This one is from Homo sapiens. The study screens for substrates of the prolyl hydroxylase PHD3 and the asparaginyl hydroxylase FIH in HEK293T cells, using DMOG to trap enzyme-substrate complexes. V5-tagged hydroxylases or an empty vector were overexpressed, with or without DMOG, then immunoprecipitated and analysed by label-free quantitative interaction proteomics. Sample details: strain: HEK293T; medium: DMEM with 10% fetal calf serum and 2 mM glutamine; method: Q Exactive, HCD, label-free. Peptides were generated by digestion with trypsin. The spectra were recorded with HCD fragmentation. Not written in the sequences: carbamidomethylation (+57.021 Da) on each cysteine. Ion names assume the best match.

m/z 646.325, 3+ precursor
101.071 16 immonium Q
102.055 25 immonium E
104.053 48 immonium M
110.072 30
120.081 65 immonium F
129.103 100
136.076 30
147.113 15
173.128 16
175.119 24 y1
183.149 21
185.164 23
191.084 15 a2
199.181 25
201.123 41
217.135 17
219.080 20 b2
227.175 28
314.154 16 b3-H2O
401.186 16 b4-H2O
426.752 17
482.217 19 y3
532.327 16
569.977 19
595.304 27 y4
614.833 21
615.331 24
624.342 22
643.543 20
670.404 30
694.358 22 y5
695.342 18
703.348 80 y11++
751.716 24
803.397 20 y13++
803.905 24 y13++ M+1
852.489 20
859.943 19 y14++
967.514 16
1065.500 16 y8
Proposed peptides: {"MSLSLPDKNEQVLFCR": "99%"}
Formula: C83H137N23O26S2; Monoisotopic mass: 1935.9547 Da